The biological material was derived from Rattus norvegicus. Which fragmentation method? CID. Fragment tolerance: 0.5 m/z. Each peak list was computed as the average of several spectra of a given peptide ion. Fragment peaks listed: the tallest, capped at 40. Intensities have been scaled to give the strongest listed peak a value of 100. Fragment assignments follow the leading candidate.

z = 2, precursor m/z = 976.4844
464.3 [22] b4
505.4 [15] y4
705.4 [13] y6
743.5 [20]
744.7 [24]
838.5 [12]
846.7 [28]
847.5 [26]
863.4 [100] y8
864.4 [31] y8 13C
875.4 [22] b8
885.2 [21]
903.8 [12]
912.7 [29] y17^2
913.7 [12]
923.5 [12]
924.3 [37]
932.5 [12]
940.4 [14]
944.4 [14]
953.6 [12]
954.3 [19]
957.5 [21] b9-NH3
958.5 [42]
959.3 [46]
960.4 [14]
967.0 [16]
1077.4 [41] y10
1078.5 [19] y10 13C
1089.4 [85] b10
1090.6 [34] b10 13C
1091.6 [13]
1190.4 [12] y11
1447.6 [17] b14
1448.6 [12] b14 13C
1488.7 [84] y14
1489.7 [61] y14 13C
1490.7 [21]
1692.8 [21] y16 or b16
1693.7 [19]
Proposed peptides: {"KMGFPSNIVDSAAENMIK": "near certain"}
PTMs: none | Elemental formula: C84H138N22O27S2 | Calculated monoisotopic mass: 1950.9543 Da | Explained intensity: 59% | Bond coverage: 7 of 17 | Residues the ladder does not order: M2-F4, P5-N7, V9-D10, S11-A12, A13-E14, N15-K18